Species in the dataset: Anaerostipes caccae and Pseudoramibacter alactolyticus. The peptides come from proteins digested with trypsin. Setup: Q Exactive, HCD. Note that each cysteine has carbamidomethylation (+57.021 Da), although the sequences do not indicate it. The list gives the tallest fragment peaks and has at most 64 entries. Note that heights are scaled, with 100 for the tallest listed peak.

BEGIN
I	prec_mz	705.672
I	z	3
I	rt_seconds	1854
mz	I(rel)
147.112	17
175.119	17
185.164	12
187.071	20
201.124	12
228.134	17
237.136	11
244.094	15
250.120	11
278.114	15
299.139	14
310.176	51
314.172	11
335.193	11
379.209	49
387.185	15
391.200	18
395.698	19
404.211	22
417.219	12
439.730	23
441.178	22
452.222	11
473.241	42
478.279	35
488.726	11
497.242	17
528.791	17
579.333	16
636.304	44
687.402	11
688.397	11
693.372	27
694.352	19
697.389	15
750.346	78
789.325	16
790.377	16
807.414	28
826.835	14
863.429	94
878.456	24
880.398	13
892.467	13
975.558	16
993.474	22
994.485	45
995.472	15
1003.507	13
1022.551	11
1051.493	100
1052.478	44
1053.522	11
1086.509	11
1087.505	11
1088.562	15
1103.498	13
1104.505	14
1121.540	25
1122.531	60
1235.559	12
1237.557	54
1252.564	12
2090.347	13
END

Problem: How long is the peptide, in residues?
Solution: Its length is 18 residues.

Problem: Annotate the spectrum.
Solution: 147.112 [y1 +K] | 310.176 [y2 +Y] | 473.241 [y3 +Y] | 636.304 [y4 +Y] | 750.346 [y5 +N] | 863.429 [y6 +I] | 994.485 [y7 +M] | 1051.493 [y8 +G] | 1122.531 [y9 +A] | 1237.557 [y10 +D] | 379.209 [b3 +LQH] | 478.279 [b4 +V] | 579.333 [b5 +T] | 693.372 [b6 +N] | 807.414 [b7 +N] | 404.211 [b7++] | 878.456 [b8 +A] | 439.730 [b8++] | 993.474 [b9 +D] | 497.242 [b9++] | 1121.540 [b11 +AG] | 1252.564 [b12 +M] | 790.377 [b7-NH3] | 395.698 [b7-NH3++] | 488.726 [b9-NH3++] | 1104.505 [b11-NH3] | 1235.559 [b12-NH3] | 187.071 [int(AD)] | 201.124 [int(VT)] | 228.134 [int(IN)] | 237.136 [int(HV)] | 244.094 [int(DAG)] | 250.120 [int(NY-CO)] | 278.114 [int(NY)] | 391.200 [int(INY)] | 441.178 [int(NYY)] | 452.222 [int(HVTN)]

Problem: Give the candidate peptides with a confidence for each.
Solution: LQHVTNNADAGMINYYYK - 0.99

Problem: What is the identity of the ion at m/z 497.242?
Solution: The ion observed at m/z 497.242 is b9++. It represents the first 9 residues (LQHVTNNAD), charge 2+.